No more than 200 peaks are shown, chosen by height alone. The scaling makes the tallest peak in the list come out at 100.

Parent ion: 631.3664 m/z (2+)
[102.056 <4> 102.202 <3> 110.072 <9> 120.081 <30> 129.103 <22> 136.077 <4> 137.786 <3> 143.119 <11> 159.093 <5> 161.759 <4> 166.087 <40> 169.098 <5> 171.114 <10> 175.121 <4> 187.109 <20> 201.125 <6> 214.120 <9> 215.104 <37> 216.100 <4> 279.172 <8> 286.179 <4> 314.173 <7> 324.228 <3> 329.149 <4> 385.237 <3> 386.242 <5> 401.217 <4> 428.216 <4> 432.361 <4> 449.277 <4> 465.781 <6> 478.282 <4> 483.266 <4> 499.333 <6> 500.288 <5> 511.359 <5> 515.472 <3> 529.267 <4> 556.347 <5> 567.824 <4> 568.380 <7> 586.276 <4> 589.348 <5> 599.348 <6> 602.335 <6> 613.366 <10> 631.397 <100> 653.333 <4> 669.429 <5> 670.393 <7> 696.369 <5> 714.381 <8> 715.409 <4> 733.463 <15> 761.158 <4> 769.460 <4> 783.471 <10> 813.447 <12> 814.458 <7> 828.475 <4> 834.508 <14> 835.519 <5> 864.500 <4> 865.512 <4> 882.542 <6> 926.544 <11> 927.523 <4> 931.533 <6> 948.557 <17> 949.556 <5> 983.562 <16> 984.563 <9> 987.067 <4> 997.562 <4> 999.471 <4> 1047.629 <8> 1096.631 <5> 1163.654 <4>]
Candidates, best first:
* VDVNTGKVIGLF (confident, 99%)
Molecular formula: C58H96N14O17 | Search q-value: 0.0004 | Specificity: one end was not made by the enzyme | Residues the ladder does not order: V1-D2, G6-K7
Fragment ions:
immonium F 120.081
IG-28 internal 143.119
y1 166.087
IG internal 171.114
a2 187.109
VN internal 214.120
b2 215.104
NT internal 216.100
y2 279.172
a3 286.179
b3 314.173
DVN internal 329.149
TGKV internal 386.242
NTGK internal 401.217
b4 428.216
y4 449.277
y9-18(2+) 465.781
b5 529.267
b7-18 696.369
b7 714.381
y7 733.463
b8 813.447
b8+i 814.458
y8 834.508
y8+i 835.519
b9 926.544
y9-17 931.533
y9 948.557
y9+i 949.556
b10 983.562
b10+i 984.563
y10 1047.629
b11 1096.631

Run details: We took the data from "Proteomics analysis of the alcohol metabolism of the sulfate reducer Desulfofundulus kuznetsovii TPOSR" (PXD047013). Species of origin: Desulfofundulus sp. TPOSR. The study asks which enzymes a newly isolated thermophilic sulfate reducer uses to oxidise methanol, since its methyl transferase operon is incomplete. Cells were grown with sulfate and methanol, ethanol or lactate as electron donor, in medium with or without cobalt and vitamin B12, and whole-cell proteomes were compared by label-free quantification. Proteins were digested with trypsin. Spectra were acquired by HCD fragmentation; the instrument was Orbitrap Exploris 480.